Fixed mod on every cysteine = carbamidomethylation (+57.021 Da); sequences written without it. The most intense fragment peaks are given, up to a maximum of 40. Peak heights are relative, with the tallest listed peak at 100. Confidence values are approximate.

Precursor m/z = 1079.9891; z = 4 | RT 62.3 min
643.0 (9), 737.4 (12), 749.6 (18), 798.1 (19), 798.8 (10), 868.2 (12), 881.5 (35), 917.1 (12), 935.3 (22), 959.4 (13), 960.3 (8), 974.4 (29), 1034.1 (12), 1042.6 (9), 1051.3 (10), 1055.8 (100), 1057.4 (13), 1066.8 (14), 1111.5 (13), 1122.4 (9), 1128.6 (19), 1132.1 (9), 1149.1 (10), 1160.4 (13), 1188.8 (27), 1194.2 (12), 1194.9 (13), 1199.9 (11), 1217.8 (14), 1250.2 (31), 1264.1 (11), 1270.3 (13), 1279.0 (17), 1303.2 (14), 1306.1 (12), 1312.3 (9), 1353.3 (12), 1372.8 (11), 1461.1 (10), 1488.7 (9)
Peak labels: y10++ 643.0, y13++ +PGR 798.1, y14++ +S[+79.9663] 881.5, y15++ +A 917.1, y20++ 1160.4, y25++ 1461.1, y25+++ 974.4, y33+++ 1250.2, b8 737.4, b10 +PT 935.3, b22++ 1149.1, b23++ +T 1199.9, b26-H2O++ 1353.3, b24-H3PO4++ or y31+++ 1194.2, precursor-H3PO4++++ 1055.8
Proposed sequence: LAEAPSPAPTPS[+79.9663]PTPLEDFGLQTSAS[+79.9663]PGRLS[+79.9663]PDFVEELR, 0.40; else LAEAPSPAPTPSPT[+79.9663]PLEDFGLQTSAS[+79.9663]PGRLS[+79.9663]PDFVEELR, 0.10; else LAEAPSPAPT[+79.9663]PSPTPLEDFGLQTSAS[+79.9663]PGRLS[+79.9663]PDFVEELR, 0.10; else LAEAPS[+79.9663]PAPTPSPTPLEDFGLQTSAS[+79.9663]PGRLS[+79.9663]PDFVEELR, 0.10
Observed mass: 4315.927 Da

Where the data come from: Source species: Mus musculus. Digestion enzyme: trypsin. Fragmentation: CID; instrument: LTQ Orbitrap. Fragment m/z values are accurate only to about 0.5.